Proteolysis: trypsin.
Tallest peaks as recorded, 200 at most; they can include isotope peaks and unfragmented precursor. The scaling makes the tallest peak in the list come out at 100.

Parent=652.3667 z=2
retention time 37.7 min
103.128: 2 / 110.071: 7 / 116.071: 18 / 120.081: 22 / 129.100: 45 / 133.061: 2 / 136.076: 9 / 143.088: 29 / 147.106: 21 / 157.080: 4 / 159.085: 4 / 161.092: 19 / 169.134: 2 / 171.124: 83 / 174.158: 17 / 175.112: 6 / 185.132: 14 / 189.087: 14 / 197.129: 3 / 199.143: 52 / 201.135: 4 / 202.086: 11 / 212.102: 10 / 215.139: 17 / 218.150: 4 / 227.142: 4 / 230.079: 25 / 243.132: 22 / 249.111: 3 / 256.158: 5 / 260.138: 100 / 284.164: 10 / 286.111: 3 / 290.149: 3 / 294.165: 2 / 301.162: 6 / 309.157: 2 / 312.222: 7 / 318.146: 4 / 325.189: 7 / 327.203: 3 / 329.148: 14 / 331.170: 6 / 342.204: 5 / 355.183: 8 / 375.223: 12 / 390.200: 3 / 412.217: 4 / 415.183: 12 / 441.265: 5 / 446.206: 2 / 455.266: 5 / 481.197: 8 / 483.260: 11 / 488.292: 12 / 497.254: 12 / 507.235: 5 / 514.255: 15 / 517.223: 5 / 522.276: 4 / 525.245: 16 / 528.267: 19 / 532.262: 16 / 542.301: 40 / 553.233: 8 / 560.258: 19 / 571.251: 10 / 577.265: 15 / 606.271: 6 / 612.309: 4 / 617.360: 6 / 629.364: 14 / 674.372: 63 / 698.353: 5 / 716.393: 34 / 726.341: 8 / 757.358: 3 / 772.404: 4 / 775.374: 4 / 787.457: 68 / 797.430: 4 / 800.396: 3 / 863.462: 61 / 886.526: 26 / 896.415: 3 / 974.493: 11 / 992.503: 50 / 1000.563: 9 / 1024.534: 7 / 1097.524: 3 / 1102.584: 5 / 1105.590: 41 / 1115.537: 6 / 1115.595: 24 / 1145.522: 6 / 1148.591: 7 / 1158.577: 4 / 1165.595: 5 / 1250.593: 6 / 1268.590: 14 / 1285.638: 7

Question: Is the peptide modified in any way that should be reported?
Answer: No reportable modification.

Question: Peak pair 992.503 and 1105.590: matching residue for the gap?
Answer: Gap of 113.087 observed, consistent with residue mass 113.084 for leucine or isoleucine (L/I).

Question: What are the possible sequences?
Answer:
1) VVIEFSSPNIAK - 99%

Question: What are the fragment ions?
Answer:
- 218.150: y2
- 629.364: y6
- 716.393: y7
- 863.462: y8
- 992.503: y9
- 1105.590: y10
- 199.143: b2
- 312.222: b3
- 441.265: b4
- 974.493: y9-H2O
- 325.189: internal PNI
- 342.204: internal VIE
- 390.200: internal IEF
- 412.217: internal SPNI
- 120.081: imm. F

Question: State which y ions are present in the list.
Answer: y2, y6, y7, y8, y9 and y10.

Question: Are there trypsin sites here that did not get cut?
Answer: Missed cleavages: none.

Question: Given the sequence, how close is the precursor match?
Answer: The theoretical value, m/z 652.3665, yields a relative error of +0.4 ppm.

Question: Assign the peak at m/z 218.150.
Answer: m/z 218.150 = y2; the last 2 residues (AK), charge 1+.